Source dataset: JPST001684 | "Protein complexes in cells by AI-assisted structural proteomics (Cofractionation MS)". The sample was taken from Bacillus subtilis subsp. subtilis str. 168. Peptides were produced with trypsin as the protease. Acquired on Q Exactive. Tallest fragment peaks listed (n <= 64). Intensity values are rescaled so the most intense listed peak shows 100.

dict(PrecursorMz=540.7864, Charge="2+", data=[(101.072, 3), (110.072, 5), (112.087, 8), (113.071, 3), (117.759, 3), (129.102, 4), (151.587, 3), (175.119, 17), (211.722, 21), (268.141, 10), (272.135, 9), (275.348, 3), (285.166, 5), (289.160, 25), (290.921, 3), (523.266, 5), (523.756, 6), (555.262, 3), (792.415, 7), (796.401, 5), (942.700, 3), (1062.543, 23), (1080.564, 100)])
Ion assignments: [(1080.564, "parent"), (289.160, "y2"), (175.119, "y1"), (268.141, "b2-17"), (272.135, "y2-17"), (112.087, "imm(R-17)"), (792.415, "b6"), (285.166, "b2"), (796.401, "y6"), (110.072, "imm(H)"), (555.262, "y4"), (101.072, "a1")]
Assignment: QRLQHENR (confidence 0.99)
Modifications: none | Formula: C43H73N19O14 | Mass error: -0.2 ppm | Bonds covered: 4 of 7 | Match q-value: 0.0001 | Protein: UPF0354 protein YtpQ (ytpQ, O34496) | Protein positions: 14-21 | Protein's organism: Bacillus subtilis | Residues whose order the peaks leave open: Q1-R2, L3-Q4, H5-E6